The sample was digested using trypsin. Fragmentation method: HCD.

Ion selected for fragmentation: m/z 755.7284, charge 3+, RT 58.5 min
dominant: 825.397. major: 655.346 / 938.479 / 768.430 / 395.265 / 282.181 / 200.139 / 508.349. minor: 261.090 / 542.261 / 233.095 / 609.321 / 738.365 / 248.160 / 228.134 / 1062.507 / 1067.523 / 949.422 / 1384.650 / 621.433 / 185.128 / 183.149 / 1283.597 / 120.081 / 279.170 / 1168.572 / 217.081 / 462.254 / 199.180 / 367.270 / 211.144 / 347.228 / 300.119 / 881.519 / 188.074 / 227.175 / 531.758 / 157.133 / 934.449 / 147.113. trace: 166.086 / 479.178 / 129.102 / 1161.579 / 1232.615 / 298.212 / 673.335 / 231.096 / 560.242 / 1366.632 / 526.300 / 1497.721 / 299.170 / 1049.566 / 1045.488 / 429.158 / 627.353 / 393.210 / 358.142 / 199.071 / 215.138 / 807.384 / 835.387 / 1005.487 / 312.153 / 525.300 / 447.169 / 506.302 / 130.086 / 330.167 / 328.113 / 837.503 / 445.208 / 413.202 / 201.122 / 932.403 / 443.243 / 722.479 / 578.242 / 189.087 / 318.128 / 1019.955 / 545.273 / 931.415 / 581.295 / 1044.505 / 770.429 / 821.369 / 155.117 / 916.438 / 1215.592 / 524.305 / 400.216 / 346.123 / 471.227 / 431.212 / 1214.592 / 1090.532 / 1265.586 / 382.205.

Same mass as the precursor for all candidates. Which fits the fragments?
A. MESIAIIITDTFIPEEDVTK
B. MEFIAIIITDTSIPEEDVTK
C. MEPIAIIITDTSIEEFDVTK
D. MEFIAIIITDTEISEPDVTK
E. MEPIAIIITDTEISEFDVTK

Chosen: E (MEPIAIIITDTEISEFDVTK).

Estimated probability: 90%
Fragment assignments:
mz,ion
147.113,y1+
248.160,y2+
347.228,y3+
462.254,y4+
609.321,y5+
738.365,y6+
825.397,y7+
413.202,y7++
938.479,y8+
1067.523,y9+
1168.572,y10+
1283.597,y11+
1384.650,y12+
1497.721,y13+
261.090,b2+
358.142,b3+
471.227,b4+
542.261,b5+
655.346,b6+
768.430,b7+
881.519,b8+
129.102,y1-H2O+
130.086,y1-NH3+
807.384,y7-H2O+
1265.586,y11-H2O+
1366.632,y12-H2O+
233.095,a2+
627.353,a6+
157.133,internal-IA-CO
183.149,internal-PI-CO
185.128,internal-IA
189.087,internal-TD-CO
199.071,internal-TD-H2O
199.180,internal-II-CO
201.122,internal-IS
211.144,internal-PI
215.138,internal-IT
217.081,internal-TD
227.175,internal-II
231.096,internal-TE
282.181,internal-PIA
298.212,internal-IAI
300.119,internal-TDT-H2O
312.153,internal-ITD-H2O
318.128,internal-TDT
328.113,internal-DTE-H2O
330.167,internal-ITD
346.123,internal-DTE
395.265,internal-PIAI
431.212,internal-ITDT
447.169,internal-TDTE
479.178,internal-SEFD
508.349,internal-PIAII
621.433,internal-PIAIII
120.081,imm(F)